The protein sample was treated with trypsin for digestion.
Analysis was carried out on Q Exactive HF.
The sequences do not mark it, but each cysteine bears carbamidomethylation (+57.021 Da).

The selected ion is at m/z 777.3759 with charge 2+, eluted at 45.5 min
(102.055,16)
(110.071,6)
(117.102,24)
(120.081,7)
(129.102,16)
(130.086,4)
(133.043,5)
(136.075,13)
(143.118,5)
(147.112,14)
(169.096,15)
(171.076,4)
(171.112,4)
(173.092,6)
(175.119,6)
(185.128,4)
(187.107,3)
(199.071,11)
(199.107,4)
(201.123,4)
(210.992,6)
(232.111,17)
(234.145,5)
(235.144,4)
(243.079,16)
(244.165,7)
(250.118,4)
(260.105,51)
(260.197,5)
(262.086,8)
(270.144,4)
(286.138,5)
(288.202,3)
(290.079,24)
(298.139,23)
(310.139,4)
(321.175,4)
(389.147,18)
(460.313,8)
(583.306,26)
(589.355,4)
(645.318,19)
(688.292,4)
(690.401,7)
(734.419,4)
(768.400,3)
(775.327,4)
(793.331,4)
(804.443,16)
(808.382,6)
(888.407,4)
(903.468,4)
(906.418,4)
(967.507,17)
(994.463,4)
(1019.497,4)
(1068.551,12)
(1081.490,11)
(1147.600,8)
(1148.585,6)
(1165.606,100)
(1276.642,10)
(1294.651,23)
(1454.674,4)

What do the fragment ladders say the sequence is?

Precursor (2+) at m/z 777.3759: neutral mass 1552.737 Da.

From a start of water plus a proton (19.018), the y ions read from the C-terminal end:
y1 147.112: +128.094 = K
y2 260.197: +113.085 = L/I
y4 460.313: +200.116 = a gap that fits L/I + S, or T + V (order open)
y5 589.355: +129.042 = E
y6 690.401: +101.046 = T
y7 804.443: +114.042 = N
y8 967.507: +163.064 = Y
y9 1068.551: +101.044 = T
y10 1165.606: +97.055 = P
y11 1294.651: +129.045 = E
y12 1454.674: +160.023 = C(+57.02)
MH+ exceeds the last y ion by 99.07, corresponding to V

The b ions, taken from the N-terminus, build up from a proton (1.007):
b2 260.105: +259.098 = a gap that fits C(+57.02) + V, or M + Q (order open)
b3 389.147: +129.042 = E

Together the steps give VCEPTYNTE[200.116 Da]LK, with each open stretch written as its mass. Any L could be I.

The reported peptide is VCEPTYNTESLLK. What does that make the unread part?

SL weighs 200.116, for the gap of 200.116.
The whole peptide comes to 1552.744 Da, against 1552.737 measured.

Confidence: 0.99
Assigned peaks: 102.055 (imm. E); 129.102 (y1-H2O); 130.086 (y1-NH3); 133.043 (imm. C(cam)); 136.075 (imm. Y); 147.112 (y1); 171.112 (int PT-CO); 199.107 (int PT); 201.123 (int SL); 232.111 (a2); 260.105 (b2); 260.197 (y2); 262.086 (int CE-CO); 290.079 (int CE); 389.147 (b3); 460.313 (y4); 583.306 (y10²⁺); 589.355 (y5); 690.401 (y6); 804.443 (y7); 967.507 (y8); 1068.551 (y9); 1147.600 (y10-H2O); 1148.585 (y10-NH3); 1165.606 (y10); 1276.642 (y11-H2O); 1294.651 (y11); 1454.674 (y12)